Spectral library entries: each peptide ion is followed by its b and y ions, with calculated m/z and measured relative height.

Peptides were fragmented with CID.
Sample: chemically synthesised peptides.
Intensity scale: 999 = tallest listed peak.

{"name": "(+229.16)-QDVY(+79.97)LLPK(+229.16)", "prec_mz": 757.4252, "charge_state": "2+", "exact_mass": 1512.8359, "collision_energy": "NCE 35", "peaks": [[358.2288,90,"b1"],[376.2757,80,"y1"],[473.3285,999,"y2"],[572.3242,110,"b3"],[586.4125,70,"y3"],[699.4966,90,"y4"],[815.3538,70,"b4"],[928.4379,140,"b5"],[942.5263,90,"y5"],[1041.5947,679,"y6"],[1138.5747,30,"b7"],[1156.6217,100,"y7"]]}

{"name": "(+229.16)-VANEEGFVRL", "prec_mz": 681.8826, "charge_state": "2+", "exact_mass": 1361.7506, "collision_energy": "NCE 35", "peaks": [[329.2386,315,"b1"],[400.2757,158,"b2"],[514.3187,158,"b3"],[591.3613,999,"y5"],[616.3353,999,"b9(2+)"],[643.3613,683,"b4"],[720.4039,631,"y6"],[772.4039,894,"b5"],[829.4253,421,"b6"],[849.4465,105,"y7"],[963.4894,315,"y8"],[976.4937,631,"b7"],[1034.5265,894,"y9"],[1075.5621,315,"b8"]]}

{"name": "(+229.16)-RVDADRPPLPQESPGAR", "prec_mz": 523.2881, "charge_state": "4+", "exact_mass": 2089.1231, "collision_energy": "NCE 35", "peaks": [[175.1190,40,"y1"],[193.6393,70,"b1(2+)"],[200.6188,20,"y4(2+)"],[243.1735,10,"b2(2+)"],[244.1348,20,"y5(2+)"],[300.6870,999,"b3(2+)"],[303.1775,30,"y3"],[336.2055,20,"b4(2+)"],[379.5506,20,"b8(3+)"],[386.2713,20,"b1"],[393.7190,130,"b5(2+)"],[400.2303,220,"y4"],[417.2453,130,"b9(3+)"],[421.2118,130,"y8(2+)"],[435.5739,20,"y12(3+)"],[449.5963,80,"b10(3+)"],[471.7696,50,"b6(2+)"],[485.3397,10,"b2"],[487.2623,250,"y5"],[492.2824,240,"b11(3+)"],[526.2802,30,"y10(2+)"],[535.2966,370,"b12(3+)"],[564.3073,350,"b13(3+)"],[574.8066,50,"y11(2+)"],[596.6583,30,"b14(3+)"],[600.3667,20,"b3"],[616.3049,509,"y6"],[625.3644,160,"b9(2+)"],[639.3444,200,"b16(3+)"],[652.8571,190,"y12(2+)"],[710.3706,30,"y13(2+)"],[737.9200,80,"b11(2+)"],[744.3635,60,"y7"],[745.8892,619,"y14(2+)"],[786.4307,30,"b5"],[802.4413,60,"b12(2+)"],[803.4026,30,"y15(2+)"],[841.4163,160,"y8"],[845.9573,30,"b13(2+)"],[852.9368,20,"y16(2+)"],[922.9944,140,"b15(2+)"],[1148.6058,20,"y11"]]}

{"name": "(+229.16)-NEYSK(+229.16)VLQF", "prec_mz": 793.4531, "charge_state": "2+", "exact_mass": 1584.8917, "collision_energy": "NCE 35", "peaks": [[344.2131,50,"b1"],[473.2557,110,"b2"],[540.8081,190,"b5(2+)"],[557.3289,10,"y7(2+)"],[590.3423,460,"b6(2+)"],[636.3190,100,"b3"],[646.8843,669,"b7(2+)"],[710.9136,999,"b8(2+)"],[723.3511,30,"b4"],[863.5552,30,"y5"],[950.5872,80,"y6"],[1080.6090,30,"b5"],[1113.6505,130,"y7"],[1179.6774,40,"b6"],[1242.6931,40,"y8"],[1292.7615,40,"b7"]]}

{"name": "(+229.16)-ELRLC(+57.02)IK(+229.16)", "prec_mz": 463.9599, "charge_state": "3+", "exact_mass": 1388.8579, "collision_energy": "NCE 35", "peaks": [[188.6415,20,"y1(2+)"],[245.1835,10,"y2(2+)"],[314.7026,290,"b3(2+)"],[325.1989,40,"y3(2+)"],[359.2128,889,"b1"],[371.2447,40,"b4(2+)"],[376.2757,789,"y1"],[381.7409,20,"y4(2+)"],[451.2600,160,"b5(2+)"],[472.2969,110,"b2"],[489.3598,480,"y2"],[507.8020,90,"b6(2+)"],[516.3335,999,"y6(2+)"],[628.3979,10,"b3"],[649.3904,200,"y3"],[762.4745,120,"y4"]]}

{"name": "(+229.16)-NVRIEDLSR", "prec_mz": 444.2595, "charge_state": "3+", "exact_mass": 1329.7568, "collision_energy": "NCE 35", "peaks": [[175.1190,70,"y1"],[262.1510,30,"y2"],[300.1950,130,"b3(2+)"],[344.2131,70,"b1"],[356.7370,40,"b4(2+)"],[375.2350,410,"y3"],[421.2583,180,"b5(2+)"],[478.7718,999,"b6(2+)"],[490.2620,130,"y4"],[494.2827,20,"y8(2+)"],[535.3138,140,"b7(2+)"],[578.8298,200,"b8(2+)"],[619.3046,80,"y5"],[732.3887,80,"y6"]]}

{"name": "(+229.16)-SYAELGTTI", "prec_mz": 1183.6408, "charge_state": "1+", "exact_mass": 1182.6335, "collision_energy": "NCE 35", "peaks": [[480.2656,150,"b2"],[551.3027,260,"b3"],[680.3453,999,"b4"],[793.4293,849,"b5"],[850.4508,509,"b6"],[867.4458,20,"y8"],[951.4985,789,"b7"],[1052.5461,549,"b8"]]}

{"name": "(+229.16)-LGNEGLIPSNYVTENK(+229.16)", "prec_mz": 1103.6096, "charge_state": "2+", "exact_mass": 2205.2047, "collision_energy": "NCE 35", "peaks": [[343.2543,10,"b1"],[376.2757,20,"y1"],[400.2757,10,"b2"],[490.3187,70,"y2"],[514.3187,40,"b3"],[619.3613,30,"y3"],[643.3613,110,"b4"],[700.3827,80,"b5"],[720.4089,110,"y4"],[813.4668,430,"b6"],[819.4774,50,"y5"],[926.5508,809,"b7"],[982.5406,40,"y6"],[1183.6156,30,"y8"],[1224.6786,20,"b10"],[1280.6685,999,"y9"],[1387.7419,40,"b11"],[1393.7524,140,"y10"],[1486.8103,60,"b12"],[1506.8365,30,"y11"],[1563.8580,120,"y12"],[1587.8580,20,"b13"],[1692.9006,20,"y13"],[1716.9006,50,"b14"],[1806.9435,10,"y14"],[1830.9435,30,"b15"],[1863.9650,30,"y15"]]}

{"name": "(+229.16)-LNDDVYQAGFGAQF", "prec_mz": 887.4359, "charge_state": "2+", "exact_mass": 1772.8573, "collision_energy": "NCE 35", "peaks": [[294.1448,120,"y2"],[343.2543,20,"b1"],[365.1819,30,"y3"],[422.2034,140,"y4"],[457.2972,10,"b2"],[569.2719,120,"y5"],[572.3242,50,"b3"],[626.2933,470,"y6"],[687.3511,60,"b4"],[697.3304,480,"y7"],[786.4195,589,"b5"],[825.3890,330,"y8"],[949.4828,589,"b6"],[988.4523,370,"y9"],[1077.5414,819,"b7"],[1087.5208,20,"y10"],[1148.5785,999,"b8"],[1202.5476,10,"y11"],[1205.6000,330,"b9"],[1317.5746,20,"y12"],[1352.6685,629,"b10"],[1409.6898,100,"b11"],[1480.7269,430,"b12"]]}

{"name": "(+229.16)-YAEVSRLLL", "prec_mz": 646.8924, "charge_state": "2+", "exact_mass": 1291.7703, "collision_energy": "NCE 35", "peaks": [[245.1860,58,"y2"],[393.2336,442,"b1"],[450.7793,19,"y8(2+)"],[464.2707,269,"b2"],[468.2610,826,"b6(2+)"],[514.3712,58,"y4"],[524.8030,442,"b7(2+)"],[581.3451,941,"b8(2+)"],[593.3132,999,"b3"],[601.4032,154,"y5"],[692.3817,692,"b4"],[700.4716,730,"y6"],[779.4137,192,"b5"],[829.5142,288,"y7"],[900.5513,864,"y8"],[935.5148,38,"b6"],[1048.5989,38,"b7"]]}

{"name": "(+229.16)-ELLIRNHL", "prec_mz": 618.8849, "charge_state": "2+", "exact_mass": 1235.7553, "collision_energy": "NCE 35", "peaks": [[269.1608,68,"y2"],[270.1561,17,"y4(2+)"],[359.2128,356,"b1"],[383.2037,85,"y3"],[427.7867,322,"b5(2+)"],[472.2969,254,"b2"],[484.8082,288,"b6(2+)"],[539.3049,982,"y4"],[553.3376,999,"b7(2+)"],[585.3809,356,"b3"],[652.3889,186,"y5"],[698.4650,254,"b4"],[765.4730,237,"y6"],[854.5661,152,"b5"],[878.5571,390,"y7"],[968.6090,102,"b6"]]}

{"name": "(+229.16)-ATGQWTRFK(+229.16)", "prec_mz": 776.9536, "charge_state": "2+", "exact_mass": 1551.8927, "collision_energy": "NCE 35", "peaks": [[301.2073,608,"b1"],[376.2757,782,"y1"],[402.2550,391,"b2"],[459.2765,261,"b3"],[483.7898,87,"y5(2+)"],[515.7852,565,"b7(2+)"],[523.3442,869,"y2"],[547.8190,87,"y6(2+)"],[576.3298,348,"y7(2+)"],[587.3350,912,"b4"],[589.3194,304,"b8(2+)"],[626.8536,348,"y8(2+)"],[679.4453,304,"y3"],[780.4929,261,"y4"],[874.4620,261,"b6"],[966.5723,652,"y5"],[1030.5631,521,"b7"],[1094.6309,261,"y6"],[1151.6523,782,"y7"],[1177.6316,391,"b8"],[1252.7000,999,"y8"]]}